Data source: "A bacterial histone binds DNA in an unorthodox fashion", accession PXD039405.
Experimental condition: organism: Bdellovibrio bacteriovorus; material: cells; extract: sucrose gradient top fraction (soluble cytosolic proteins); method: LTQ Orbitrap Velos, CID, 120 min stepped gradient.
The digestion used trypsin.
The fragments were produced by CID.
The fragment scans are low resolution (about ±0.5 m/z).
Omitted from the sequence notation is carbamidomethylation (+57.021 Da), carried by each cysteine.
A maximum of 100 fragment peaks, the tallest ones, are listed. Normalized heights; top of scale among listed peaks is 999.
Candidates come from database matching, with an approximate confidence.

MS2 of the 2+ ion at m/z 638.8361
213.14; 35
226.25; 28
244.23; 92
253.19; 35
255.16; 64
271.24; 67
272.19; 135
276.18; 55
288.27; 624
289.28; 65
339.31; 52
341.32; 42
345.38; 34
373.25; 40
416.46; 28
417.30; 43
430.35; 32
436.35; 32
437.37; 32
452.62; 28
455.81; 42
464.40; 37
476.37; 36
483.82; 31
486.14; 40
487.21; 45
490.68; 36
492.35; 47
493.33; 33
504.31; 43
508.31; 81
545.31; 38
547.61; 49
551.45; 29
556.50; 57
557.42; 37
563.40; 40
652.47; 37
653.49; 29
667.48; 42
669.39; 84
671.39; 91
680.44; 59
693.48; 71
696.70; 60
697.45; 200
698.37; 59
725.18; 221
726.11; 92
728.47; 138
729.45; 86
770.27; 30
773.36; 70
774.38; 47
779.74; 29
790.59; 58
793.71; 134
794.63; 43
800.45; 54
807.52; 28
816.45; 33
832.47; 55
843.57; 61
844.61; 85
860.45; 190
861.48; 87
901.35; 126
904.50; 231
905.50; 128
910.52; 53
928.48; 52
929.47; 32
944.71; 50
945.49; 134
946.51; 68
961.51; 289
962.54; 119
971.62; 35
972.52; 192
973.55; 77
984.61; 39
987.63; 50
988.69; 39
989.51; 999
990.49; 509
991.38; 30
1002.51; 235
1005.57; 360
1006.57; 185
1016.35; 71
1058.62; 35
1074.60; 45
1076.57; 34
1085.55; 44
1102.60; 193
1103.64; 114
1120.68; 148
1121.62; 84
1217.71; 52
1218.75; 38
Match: RDTPNLYELR - confident, 99%
Chemical formula: C55H89N17O18
Calculated mass: 1275.6571 Da
Matched intensity: 60%
Protein's organism: Bdellovibrio bacteriovorus
Observed mass: 1275.658 Da
Labelled peaks: 244.23 = a2, 255.16 = b2-NH3, 271.24 = y2-NH3, 272.19 = b2, 288.27 = y2, 373.25 = b3, 417.30 = y3, 563.40 = y4-NH3, 669.39 = a6, 680.44 = b6-NH3, 693.48 = y5, 697.45 = b6, 698.37 = b6 M+1, 807.52 = y6, 832.47 = a7, 860.45 = b7, 861.48 = b7 M+1, 904.50 = y7, 905.50 = y7 M+1, 961.51 = a8, 972.52 = b8-NH3, 973.55 = b8-NH3 M+1, 987.63 = y8-H2O, 988.69 = y8-H2O M+1, 989.51 = b8, 990.49 = b8 M+1, 1005.57 = y8, 1006.57 = y8 M+1, 1074.60 = a9, 1085.55 = b9-NH3, 1102.60 = b9, 1103.64 = b9 M+1, 1120.68 = y9, 1121.62 = y9 M+1